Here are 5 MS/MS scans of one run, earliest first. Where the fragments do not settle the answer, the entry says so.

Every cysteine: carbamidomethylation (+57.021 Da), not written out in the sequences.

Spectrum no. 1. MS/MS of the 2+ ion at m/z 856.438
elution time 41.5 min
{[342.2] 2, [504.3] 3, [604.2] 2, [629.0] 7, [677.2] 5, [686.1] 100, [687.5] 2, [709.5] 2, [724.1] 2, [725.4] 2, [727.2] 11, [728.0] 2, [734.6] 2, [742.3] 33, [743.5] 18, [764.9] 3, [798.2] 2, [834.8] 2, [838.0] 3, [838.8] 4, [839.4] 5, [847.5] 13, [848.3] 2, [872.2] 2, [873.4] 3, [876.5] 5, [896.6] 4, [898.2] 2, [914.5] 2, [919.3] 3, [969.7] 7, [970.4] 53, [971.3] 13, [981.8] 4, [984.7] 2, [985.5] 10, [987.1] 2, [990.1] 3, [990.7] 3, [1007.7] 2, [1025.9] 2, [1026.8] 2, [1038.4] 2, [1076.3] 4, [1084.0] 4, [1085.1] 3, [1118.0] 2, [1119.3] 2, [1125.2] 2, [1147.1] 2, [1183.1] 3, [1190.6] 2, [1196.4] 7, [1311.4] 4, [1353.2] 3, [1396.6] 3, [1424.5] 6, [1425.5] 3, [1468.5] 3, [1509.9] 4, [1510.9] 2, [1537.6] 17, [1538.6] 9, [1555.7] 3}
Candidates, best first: no peptide assigned
Observed mass: 1710.861 Da

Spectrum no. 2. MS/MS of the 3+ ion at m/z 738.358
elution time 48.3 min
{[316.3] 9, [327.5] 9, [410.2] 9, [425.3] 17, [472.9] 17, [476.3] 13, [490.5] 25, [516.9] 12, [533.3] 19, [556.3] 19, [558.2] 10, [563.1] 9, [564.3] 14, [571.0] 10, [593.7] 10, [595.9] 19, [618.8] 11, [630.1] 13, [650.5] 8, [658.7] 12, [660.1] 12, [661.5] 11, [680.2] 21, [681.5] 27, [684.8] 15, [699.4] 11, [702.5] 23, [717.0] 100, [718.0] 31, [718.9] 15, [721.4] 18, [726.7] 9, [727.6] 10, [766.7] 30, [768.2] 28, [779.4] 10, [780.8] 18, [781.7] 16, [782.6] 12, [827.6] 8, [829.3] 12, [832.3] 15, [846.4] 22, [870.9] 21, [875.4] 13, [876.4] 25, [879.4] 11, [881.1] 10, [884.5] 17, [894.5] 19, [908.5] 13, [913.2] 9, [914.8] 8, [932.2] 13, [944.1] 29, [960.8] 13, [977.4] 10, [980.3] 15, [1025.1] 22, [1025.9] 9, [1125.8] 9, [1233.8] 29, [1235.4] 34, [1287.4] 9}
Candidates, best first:
  Q[Deamidated]TDKPFMMPIEDVFSITGR: 35%
  something else: 65%
Observed mass: 2212.052 Da
Ions assigned: b7^2+ = 425.3, y5 = 533.3, b10^2+ = 595.9, y6 = 680.2, y7 = 779.4, b15^2+ = 884.5, y8 = 894.5, b8 = 980.3, y11 = 1233.8

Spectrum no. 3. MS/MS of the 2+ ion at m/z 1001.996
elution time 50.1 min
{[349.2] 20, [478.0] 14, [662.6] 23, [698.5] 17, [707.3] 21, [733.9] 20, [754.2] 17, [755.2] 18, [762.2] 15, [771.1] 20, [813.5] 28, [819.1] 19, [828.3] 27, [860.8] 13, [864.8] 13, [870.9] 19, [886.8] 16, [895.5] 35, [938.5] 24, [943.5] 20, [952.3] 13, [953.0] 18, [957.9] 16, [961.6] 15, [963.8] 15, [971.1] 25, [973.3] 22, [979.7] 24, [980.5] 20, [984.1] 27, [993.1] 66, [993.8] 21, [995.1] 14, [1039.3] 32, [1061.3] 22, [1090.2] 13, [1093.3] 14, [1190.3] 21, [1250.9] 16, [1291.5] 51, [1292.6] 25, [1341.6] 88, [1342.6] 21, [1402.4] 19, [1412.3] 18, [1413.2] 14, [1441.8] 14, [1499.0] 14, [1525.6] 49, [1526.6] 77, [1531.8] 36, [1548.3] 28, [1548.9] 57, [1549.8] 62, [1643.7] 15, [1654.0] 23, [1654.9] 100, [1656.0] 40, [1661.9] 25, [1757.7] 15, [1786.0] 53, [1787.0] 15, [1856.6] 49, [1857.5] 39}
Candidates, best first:
  VNQIGSLTETFEAIEMAK with a sodium ion in place of a proton (+21.982 Da); the site is not settled: 90%
Protein match: Enolase (eno, A0A2T5IN80)
Observed mass: 2001.977 Da
Ions assigned: y3 = 349.2, y6 = 662.6, y7 or b8 = 813.5, y16^2+ = 895.5, y8-NH3 or y17-H2O^2+ = 943.5, parent-H2O^2+ = 993.1, y9 = 1061.3, y11 = 1291.5, y11 isotope = 1292.6, b12 = 1341.6, b12 isotope = 1342.6, b14 = 1525.6, y14 = 1548.9, y14 isotope = 1549.8, b15 = 1654.9, b15 isotope = 1656.0, y15 = 1661.9, b16 = 1786.0, b16 isotope = 1787.0

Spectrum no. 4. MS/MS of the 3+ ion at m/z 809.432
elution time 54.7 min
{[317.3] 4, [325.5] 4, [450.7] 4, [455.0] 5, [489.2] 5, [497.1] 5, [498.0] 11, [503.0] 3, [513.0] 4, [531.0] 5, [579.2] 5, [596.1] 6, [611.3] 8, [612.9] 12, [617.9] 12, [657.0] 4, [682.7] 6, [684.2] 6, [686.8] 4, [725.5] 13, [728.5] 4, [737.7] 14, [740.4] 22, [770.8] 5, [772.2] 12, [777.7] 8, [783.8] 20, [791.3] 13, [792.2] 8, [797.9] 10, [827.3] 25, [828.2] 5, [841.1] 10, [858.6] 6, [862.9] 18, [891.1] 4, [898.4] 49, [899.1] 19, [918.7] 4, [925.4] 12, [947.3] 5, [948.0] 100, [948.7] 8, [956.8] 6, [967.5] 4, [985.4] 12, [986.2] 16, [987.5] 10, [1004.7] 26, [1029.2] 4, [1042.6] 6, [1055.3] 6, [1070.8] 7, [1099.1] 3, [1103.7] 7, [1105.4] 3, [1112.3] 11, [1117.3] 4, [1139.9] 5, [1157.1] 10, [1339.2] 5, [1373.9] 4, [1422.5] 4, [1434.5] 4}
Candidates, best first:
  SNDTIVAASSFVM[Oxidation]NLQTIVSRR as its M+1 isotope: 90%
Intensity explained: 43%
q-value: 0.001
Protein match: Amidohydrolase (C8U37_10158, A0A2T5IQY2)
Observed mass: 2425.274 Da (M+1 peak)
Residues the ladder does not order: S1-D3, T4-I5, V6-A7, F11-R22
Ions assigned: b3 = 317.3, y12^2+ = 740.4, b8 = 772.2, b15^2+ or y13^2+ = 783.8, y14^2+ = 827.3, y15^2+ = 862.9, b17^2+ or y16^2+ = 898.4, y17^2+ = 948.0, y18^2+ or b19^2+ = 1004.7, y19^2+ = 1055.3

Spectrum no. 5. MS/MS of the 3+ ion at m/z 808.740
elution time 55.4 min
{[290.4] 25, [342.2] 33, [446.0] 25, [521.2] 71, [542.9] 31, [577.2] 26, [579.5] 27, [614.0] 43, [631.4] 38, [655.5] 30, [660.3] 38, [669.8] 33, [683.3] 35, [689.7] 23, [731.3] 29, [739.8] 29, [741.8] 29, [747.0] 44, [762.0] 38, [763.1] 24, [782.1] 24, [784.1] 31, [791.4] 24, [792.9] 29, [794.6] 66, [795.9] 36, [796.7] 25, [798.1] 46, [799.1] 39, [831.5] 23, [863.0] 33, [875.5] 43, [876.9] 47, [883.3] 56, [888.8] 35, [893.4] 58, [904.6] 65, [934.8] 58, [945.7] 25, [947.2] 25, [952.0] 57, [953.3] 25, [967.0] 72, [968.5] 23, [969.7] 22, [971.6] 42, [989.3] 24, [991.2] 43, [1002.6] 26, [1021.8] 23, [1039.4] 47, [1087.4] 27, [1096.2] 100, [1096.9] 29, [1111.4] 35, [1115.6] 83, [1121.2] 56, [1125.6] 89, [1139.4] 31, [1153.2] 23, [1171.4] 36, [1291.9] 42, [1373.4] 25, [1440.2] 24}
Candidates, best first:
  ALCDEKDILLIFDEVQTGMGR as its M+1 isotope: 80%
  something else: 20%
Observed mass: 2423.198 Da (M+1 peak)
Ions assigned: y5 = 521.2, b10-H2O^2+ = 577.2, y17^3+ = 655.5, y12^2+ = 683.3, y13^2+ = 739.8, b8 = 945.7, b16^2+ = 952.0, b17^2+ = 1002.6, b19^2+ = 1096.9, y10 = 1139.4

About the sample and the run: Source organism: Trichococcus patagoniensis. Sample conditions: strain: DSM 18806T; material: cells; treatment: growth at 30 °C; extract: French press lysate, in-gel tryptic digest; fraction: gel slice b. The sample was digested using trypsin. Tandem mass spectra were obtained on LTQ Orbitrap by means of CID fragmentation. Low-resolution MS/MS; allow 0.5 m/z on fragment masses.